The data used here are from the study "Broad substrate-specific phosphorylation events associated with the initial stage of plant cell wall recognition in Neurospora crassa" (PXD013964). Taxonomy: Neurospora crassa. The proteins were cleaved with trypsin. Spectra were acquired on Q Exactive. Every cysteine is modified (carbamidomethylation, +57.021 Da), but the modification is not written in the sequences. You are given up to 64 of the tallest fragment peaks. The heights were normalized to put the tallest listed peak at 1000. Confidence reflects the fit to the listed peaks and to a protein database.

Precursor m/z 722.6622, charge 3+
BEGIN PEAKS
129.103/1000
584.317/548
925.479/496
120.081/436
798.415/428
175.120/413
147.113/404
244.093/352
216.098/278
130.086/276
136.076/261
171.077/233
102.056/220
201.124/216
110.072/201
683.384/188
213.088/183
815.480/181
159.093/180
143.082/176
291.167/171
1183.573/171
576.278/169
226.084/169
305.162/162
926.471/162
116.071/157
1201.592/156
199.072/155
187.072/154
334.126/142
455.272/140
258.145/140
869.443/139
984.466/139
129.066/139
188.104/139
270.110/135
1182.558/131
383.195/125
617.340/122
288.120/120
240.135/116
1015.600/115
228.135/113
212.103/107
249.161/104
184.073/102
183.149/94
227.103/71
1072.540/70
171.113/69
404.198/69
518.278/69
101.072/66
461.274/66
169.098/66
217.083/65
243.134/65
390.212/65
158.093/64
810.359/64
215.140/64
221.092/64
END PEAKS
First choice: RLNAEVDADTDNFENWEK (confidence 90%)
Modified residues: none
Formula: C92H136N26O35
Theoretical neutral mass: 2164.9661 Da
Mass error: -0.6 ppm
Intensity explained: 40%
From protein: mRNA splicing protein (NCU10810, A7UW79)
Measured neutral mass: 2164.965 Da
Peaks accounted for: 147.113 [y1 +K], 576.278 [y4 +NWE], 455.272 [b4], 584.317 [b5 +E], 683.384 [b6 +V], 798.415 [b7 +D], 869.443 [b8 +A], 984.466 [b9 +D], 129.103 [y1-H2O], 130.086 [y1-NH3], 258.145 [y2-H2O], 270.110 [ADT-H2O internal], 288.120 [ADT internal], 102.056 [imm(E)], 120.081 [imm(F)], 159.093 [imm(W)]